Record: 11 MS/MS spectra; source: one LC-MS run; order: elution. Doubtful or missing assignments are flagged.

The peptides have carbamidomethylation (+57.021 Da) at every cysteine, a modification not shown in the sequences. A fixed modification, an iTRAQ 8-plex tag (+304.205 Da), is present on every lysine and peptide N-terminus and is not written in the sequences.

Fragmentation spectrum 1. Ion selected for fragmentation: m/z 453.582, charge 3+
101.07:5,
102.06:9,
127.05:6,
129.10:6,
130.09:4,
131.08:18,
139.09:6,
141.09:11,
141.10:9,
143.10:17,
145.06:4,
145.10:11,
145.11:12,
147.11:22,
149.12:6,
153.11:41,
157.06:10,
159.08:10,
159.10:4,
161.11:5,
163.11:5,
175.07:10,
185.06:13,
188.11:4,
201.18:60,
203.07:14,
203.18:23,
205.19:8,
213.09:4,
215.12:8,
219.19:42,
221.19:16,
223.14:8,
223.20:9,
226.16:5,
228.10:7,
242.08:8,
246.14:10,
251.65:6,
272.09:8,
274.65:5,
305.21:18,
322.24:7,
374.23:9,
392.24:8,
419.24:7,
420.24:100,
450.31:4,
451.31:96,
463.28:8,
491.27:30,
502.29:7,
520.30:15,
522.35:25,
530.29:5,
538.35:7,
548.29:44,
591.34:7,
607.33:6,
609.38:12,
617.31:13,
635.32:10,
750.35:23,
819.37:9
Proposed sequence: DAGETEK at M+1
Match confidence: 80%
Competing matches: another sequence or form (20%)
Fragment matches: 102.06 = imm. E; 226.16 = y1++; 305.21 = tag ion; 392.24 = a1; 420.24 = b1; 451.31 = y1; 463.28 = a2; 491.27 = b2; 520.30 = a3; 530.29 = b3-H2O; 548.29 = b3

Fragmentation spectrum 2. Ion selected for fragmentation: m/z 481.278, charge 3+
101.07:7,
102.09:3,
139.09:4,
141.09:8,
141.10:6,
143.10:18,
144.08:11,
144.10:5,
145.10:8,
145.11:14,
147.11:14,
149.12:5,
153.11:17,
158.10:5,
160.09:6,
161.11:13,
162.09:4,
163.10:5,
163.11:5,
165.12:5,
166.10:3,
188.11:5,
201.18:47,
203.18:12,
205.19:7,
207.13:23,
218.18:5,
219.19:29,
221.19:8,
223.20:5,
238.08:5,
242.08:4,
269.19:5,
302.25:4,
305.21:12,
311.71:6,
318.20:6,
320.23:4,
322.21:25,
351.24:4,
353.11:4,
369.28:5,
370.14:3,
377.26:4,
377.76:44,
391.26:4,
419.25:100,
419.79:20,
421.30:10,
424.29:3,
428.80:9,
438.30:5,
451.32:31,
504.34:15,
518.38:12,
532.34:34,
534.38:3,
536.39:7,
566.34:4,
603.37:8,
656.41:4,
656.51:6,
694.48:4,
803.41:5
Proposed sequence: NLAQSGDK at M+1
Match confidence: 90%
Fragment matches: 101.07 = imm. Q; 305.21 = tag ion; 391.26 = a1; 419.25 = b1; 451.32 = y1; 504.34 = a2; 532.34 = b2; 566.34 = y2; 603.37 = b3

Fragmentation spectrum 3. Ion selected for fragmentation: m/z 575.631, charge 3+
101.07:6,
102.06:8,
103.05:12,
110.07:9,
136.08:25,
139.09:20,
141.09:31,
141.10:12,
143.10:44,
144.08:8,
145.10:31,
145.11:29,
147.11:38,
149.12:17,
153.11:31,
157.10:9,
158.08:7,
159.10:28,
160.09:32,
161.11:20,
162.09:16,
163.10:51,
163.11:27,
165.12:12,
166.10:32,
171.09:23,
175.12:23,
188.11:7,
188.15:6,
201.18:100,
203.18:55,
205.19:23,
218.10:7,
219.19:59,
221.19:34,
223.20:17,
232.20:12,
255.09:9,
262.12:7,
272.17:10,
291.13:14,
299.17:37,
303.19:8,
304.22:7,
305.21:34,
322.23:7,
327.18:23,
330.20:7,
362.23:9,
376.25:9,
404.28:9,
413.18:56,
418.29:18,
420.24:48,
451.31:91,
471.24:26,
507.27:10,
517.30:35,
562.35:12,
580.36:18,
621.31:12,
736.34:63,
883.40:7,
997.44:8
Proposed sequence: DSNDFNFEK at M+1
Match confidence: 99%
Fragment matches: 102.06 = imm. E; 305.21 = tag ion; 420.24 = b1; 451.31 = y1; 507.27 = b2; 562.35 = y2-H2O; 580.36 = y2; 621.31 = b3; 736.34 = b4; 883.40 = b5; 997.44 = b6

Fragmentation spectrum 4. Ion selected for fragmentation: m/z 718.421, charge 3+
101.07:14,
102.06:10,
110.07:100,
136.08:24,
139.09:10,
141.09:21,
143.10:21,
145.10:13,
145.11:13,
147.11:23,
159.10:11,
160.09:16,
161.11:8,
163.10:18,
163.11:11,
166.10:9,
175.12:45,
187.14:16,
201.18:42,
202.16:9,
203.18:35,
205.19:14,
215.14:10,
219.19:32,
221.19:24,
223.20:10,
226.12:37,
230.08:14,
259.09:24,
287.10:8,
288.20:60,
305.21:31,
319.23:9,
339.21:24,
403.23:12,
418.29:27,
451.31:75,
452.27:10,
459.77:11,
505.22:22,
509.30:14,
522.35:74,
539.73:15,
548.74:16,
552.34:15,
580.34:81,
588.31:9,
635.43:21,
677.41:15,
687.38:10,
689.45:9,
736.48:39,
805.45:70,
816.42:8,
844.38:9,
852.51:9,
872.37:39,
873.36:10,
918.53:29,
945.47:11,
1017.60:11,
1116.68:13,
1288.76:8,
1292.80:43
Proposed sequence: FGAPQIVNDGITIAK at M+1
Match confidence: 75%
Competing matches: FGAPQIVN[Deamidated]DGITIAK (25%)
Either deamidation, or the instrument picked a heavier isotope.
Fragment matches (first sequence): 101.07 = imm. Q; 226.12 = internal GAP; 287.10 = internal NDG; 305.21 = tag ion; 451.31 = y1; 509.30 = b2; 522.35 = y2; 552.34 = a3; 580.34 = b3; 635.43 = y3; 736.48 = y4; 805.45 = b5; 918.53 = b6; 1017.60 = b7

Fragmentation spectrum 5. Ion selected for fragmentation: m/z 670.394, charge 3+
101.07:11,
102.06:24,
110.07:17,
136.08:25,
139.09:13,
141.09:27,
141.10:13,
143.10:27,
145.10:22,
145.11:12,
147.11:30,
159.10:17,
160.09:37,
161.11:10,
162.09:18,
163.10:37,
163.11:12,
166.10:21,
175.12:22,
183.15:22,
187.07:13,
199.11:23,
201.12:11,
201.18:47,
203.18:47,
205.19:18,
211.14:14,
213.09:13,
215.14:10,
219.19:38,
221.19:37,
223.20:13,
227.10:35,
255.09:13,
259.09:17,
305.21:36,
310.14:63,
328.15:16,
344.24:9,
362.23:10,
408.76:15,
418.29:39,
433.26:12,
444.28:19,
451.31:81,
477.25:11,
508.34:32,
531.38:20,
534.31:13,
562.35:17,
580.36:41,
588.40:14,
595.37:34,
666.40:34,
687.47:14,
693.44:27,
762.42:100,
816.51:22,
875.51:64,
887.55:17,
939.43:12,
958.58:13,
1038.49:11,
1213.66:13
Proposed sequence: GATLDLPETLIEK at M+1
Match confidence: 99%
Fragment matches: 102.06 = imm. E; 305.21 = tag ion; 310.14 = internal PET-H2O; 328.15 = internal PET; 362.23 = b1; 433.26 = b2; 451.31 = y1; 534.31 = b3; 562.35 = y2-H2O; 580.36 = y2; 693.44 = y3; 762.42 = b5; 875.51 = b6

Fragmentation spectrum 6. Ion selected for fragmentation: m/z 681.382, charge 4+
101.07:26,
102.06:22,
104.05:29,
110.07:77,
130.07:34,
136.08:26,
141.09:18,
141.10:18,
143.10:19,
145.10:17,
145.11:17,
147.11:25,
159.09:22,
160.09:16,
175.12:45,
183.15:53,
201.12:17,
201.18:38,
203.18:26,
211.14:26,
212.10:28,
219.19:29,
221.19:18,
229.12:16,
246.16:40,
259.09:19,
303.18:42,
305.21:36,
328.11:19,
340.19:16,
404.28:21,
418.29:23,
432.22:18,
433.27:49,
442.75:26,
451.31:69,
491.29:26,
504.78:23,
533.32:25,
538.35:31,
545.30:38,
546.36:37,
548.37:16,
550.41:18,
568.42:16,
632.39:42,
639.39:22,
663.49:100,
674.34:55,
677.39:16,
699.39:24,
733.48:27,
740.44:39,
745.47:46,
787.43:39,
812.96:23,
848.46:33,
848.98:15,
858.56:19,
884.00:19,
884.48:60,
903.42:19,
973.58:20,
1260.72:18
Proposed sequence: WTQAGISIVHLGGAAAPIELEQR at M+1
Match confidence: 99%
Fragment matches: 101.07 = imm. Q; 102.06 = imm. E; 110.07 = imm. H; 159.09 = imm. W; 175.12 = y1; 303.18 = y2; 340.19 = internal PIE; 432.22 = y3; 442.75 = y7++; 491.29 = b1; 504.78 = y9-H2O++; 545.30 = y4; 674.34 = y5; 699.39 = b10++; 787.43 = y6; 812.96 = b13++; 848.46 = b5; 884.00 = b15++; 884.48 = y7; 1260.72 = b9

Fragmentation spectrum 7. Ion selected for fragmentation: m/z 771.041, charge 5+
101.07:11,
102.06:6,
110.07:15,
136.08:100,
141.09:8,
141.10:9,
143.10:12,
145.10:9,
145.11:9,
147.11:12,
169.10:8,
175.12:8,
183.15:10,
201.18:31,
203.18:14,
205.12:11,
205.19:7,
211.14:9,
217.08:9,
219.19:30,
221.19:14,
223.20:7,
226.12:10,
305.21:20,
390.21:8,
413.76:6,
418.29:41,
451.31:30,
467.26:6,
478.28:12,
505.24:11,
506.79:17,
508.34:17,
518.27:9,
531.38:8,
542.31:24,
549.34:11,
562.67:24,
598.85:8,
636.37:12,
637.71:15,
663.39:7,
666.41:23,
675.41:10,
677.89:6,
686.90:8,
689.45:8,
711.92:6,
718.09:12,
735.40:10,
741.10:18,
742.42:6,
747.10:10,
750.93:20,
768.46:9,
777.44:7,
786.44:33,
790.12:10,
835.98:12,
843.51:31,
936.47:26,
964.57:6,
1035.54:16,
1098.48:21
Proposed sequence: IMGESNVPLAQ[Deamidated]ADKPPTVILMAGLQGTGK at M+1
Match confidence: 85%
Competing matches: another sequence or form (15%)
Fragment matches: 101.07 = imm. Q; 102.06 = imm. E; 305.21 = tag ion; 418.29 = b1; 451.31 = y1; 508.34 = y2; 549.34 = b2; 666.41 = y4; 735.40 = b4; 777.44 = y5-NH3; 936.47 = b6; 964.57 = y7; 1035.54 = b7

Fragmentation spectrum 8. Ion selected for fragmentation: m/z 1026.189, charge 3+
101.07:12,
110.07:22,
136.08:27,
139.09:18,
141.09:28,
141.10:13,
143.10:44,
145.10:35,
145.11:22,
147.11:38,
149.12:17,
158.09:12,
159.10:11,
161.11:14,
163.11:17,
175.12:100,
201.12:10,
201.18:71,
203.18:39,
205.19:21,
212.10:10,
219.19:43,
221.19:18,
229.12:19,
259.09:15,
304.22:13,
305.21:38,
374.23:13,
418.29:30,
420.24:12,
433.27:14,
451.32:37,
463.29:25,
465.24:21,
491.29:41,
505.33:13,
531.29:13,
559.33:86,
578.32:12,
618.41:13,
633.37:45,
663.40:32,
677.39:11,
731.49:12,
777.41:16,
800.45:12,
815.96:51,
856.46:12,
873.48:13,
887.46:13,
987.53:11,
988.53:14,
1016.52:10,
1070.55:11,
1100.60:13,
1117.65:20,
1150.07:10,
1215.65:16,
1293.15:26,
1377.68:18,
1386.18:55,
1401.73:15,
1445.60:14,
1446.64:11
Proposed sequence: WGTQCYTEDVISVDLSQRPFTIR at M+1
Match confidence: 90%
Fragment matches: 101.07 = imm. Q; 136.08 = imm. Y; 158.09 = y1-NH3; 175.12 = y1; 201.12 = internal IS; 463.29 = a1; 491.29 = b1; 559.33 = y9++; 633.37 = y5; 777.41 = b4; 815.96 = y14++; 873.48 = y15++; 987.53 = y8-NH3; 988.53 = y17++; 1100.60 = y9-NH3; 1117.65 = y9; 1150.07 = y19++; 1215.65 = y10-NH3; 1293.15 = y22++; 1386.18 = b21-NH3++; 1401.73 = y12-NH3; 1445.60 = b9

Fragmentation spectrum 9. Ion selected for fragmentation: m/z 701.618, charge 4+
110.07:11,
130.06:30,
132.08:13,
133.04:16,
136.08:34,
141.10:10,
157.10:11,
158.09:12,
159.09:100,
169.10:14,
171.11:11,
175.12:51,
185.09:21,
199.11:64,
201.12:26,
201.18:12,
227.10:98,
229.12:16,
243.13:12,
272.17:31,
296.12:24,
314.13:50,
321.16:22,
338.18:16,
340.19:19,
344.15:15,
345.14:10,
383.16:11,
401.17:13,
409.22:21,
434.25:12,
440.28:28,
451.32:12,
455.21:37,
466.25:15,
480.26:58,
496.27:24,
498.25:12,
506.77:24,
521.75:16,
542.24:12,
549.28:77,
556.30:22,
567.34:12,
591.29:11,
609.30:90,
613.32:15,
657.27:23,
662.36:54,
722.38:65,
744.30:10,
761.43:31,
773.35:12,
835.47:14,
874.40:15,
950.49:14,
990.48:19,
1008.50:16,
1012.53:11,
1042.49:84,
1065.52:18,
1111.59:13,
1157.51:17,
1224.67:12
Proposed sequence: VYTTENVLSPTDLDDLIEAAYR at M+1
Match confidence: 99%
Fragment matches: 136.08 = imm. Y; 158.09 = y1-NH3; 175.12 = y1; 296.12 = internal PTD-H2O; 314.13 = internal PTD; 321.16 = y2-NH3; 338.18 = y2; 344.15 = internal DLD; 345.14 = internal TEN; 401.17 = internal SPTD; 409.22 = y3; 480.26 = y4; 542.24 = internal PTDLD; 567.34 = b2; 591.29 = y5-H2O; 609.30 = y5; 657.27 = internal PTDLDD; 722.38 = y6; 835.47 = y7; 950.49 = y8; 1008.50 = y18-H2O++; 1012.53 = b6; 1065.52 = y9; 1111.59 = b7; 1224.67 = b8

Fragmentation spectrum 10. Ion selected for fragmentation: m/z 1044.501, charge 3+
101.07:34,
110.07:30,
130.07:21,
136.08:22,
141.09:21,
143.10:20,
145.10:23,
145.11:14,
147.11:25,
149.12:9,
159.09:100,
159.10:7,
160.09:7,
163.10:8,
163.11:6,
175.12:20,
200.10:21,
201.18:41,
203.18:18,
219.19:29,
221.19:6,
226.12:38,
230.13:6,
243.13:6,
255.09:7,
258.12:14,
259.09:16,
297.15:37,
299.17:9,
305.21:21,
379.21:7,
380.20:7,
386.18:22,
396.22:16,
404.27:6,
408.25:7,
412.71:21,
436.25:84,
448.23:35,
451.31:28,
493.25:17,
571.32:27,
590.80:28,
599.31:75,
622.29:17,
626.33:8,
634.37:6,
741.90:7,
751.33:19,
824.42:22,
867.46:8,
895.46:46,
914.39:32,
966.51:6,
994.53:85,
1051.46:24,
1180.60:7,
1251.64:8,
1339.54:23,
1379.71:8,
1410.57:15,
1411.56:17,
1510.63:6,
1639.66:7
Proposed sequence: MYPQAVWAQIEVACQHYEENFGR at M+1
Match confidence: 80%
Competing matches: MYPQAVWAQIEVACQ[Deamidated]HYEENFGR (5%); another sequence or form (15%)
Either deamidation, or the instrument picked a heavier isotope.
Fragment matches (first sequence): 101.07 = imm. Q; 110.07 = imm. H; 136.08 = imm. Y; 159.09 = imm. W; 175.12 = y1; 200.10 = internal QA; 226.12 = internal PQ; 230.13 = internal WA-CO; 243.13 = internal IE; 258.12 = internal WA; 259.09 = internal EE; 297.15 = internal PQA; 299.17 = internal QAV; 305.21 = tag ion; 379.21 = y3; 386.18 = internal WAQ; 396.22 = internal PQAV; 408.25 = a1; 436.25 = b1; 493.25 = y4; 571.32 = a2; 599.31 = b2; 622.29 = y5; 751.33 = y6; 824.42 = b4; 867.46 = a5; 895.46 = b5; 914.39 = y7; 994.53 = b6; 1051.46 = y8; 1180.60 = b7; 1251.64 = b8; 1339.54 = y10; 1379.71 = b9; 1410.57 = y11; 1411.56 = y11 isotope

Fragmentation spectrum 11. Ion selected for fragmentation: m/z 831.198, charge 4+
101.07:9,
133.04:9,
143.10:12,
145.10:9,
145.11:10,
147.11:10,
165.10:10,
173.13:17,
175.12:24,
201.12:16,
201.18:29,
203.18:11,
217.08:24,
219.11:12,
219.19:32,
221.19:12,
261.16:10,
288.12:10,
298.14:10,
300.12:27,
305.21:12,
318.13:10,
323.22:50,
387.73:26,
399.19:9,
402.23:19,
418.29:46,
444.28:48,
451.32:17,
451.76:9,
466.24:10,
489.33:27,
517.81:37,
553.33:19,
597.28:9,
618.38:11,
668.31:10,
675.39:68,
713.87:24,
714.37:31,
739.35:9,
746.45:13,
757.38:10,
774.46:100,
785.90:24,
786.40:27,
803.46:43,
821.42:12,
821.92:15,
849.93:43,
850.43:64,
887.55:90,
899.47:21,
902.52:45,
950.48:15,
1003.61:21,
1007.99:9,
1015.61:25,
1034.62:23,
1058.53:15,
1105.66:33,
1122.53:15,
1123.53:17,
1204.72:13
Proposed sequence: LAEQGVIFCSISEALQ[Deamidated]EHPDLVQK at M+1
Match confidence: 80%
Competing matches: another sequence or form (20%)
Fragment matches: 101.07 = imm. Q; 133.04 = imm. C(cam); 418.29 = b1; 451.32 = y1; 489.33 = b2; 618.38 = b3; 803.46 = b5; 902.52 = b6; 1003.61 = y6; 1015.61 = b7

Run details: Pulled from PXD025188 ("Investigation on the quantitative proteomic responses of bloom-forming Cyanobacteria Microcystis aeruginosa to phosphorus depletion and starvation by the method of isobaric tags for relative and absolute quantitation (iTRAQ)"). The sample was taken from Microcystis aeruginosa. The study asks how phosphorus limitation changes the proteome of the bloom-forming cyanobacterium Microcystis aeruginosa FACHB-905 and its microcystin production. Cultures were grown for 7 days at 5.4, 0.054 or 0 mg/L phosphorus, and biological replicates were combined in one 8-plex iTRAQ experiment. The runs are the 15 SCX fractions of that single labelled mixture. The sample: strain: FACHB-905; material: cells; medium: BG-11 with varied phosphorus; time: 7 days; mixed conditions: phosphorus 5.4 mg/L (2 replicates), 0.054 mg/L (3 replicates), 0 mg/L (3 replicates); fraction: SCX fraction 9. Protein cleavage by trypsin. Instrument = Q Exactive HF; fragmentation = HCD.